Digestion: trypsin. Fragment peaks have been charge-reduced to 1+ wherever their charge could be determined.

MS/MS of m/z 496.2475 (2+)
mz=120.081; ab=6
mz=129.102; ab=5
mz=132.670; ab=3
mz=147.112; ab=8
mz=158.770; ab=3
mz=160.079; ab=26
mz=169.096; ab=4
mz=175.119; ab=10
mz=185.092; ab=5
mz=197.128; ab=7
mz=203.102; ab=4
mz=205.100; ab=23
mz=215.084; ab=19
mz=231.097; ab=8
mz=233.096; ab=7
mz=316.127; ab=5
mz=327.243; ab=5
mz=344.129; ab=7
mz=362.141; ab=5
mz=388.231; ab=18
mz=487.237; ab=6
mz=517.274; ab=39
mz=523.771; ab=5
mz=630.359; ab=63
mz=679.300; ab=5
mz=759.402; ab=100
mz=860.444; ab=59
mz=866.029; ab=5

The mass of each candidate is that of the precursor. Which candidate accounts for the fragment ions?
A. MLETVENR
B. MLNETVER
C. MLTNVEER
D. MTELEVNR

Answer D: MTELEVNR. Totals of matched b and y ions: 3 for A, 2 for B, 2 for C and 8 for D.

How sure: high
Explained peaks: 175.119 [y1] | 388.231 [y3] | 517.274 [y4] | 630.359 [y5] | 759.402 [y6] | 860.444 [y7] | 233.096 [b2] | 362.141 [b3] | 215.084 [b2-H2O] | 344.129 [b3-H2O] | 205.100 [a2] | 203.102 [int(TE-CO)] | 231.097 [int(TE)]